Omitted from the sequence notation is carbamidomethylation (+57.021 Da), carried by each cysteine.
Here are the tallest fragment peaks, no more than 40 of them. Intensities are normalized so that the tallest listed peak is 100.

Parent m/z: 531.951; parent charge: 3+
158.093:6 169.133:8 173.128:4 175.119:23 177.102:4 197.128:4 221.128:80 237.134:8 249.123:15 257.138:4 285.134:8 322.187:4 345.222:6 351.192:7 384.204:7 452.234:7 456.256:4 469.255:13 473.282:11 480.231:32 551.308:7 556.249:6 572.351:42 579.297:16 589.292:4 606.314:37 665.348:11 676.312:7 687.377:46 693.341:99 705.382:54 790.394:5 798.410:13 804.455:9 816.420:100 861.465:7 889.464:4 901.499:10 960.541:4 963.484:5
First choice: RHGEVNPVVHFFR
Match confidence: 0.99
Order taken from the database: R1-G3
What each peak is: {"y1 +R": 175.119, "y2 +F": 322.187, "y3 +F": 469.255, "y4 +H": 606.314, "y5 +V": 705.382, "y6 +V": 804.455, "y7 +P": 901.499, "b3 +RHG": 351.192, "b4 +E": 480.231, "b5 +V": 579.297, "b6 +N": 693.341, "b7 +P": 790.394, "b8 +V": 889.464, "y1-NH3": 158.093, "y4-NH3": 589.292, "b6-NH3": 676.312, "a4": 452.234, "a5": 551.308, "a6": 665.348, "a8": 861.465, "int(PV-CO)": 169.133, "int(PV)": 197.128, "int(VH)": 237.134, "int(HF-CO)": 257.138, "int(HF)": 285.134, "int(VHF)": 384.204}

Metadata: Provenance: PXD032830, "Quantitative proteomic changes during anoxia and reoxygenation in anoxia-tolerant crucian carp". Sample details: organism: Carassius carassius. Digestion: trypsin. Tandem mass spectra were obtained on Q Exactive.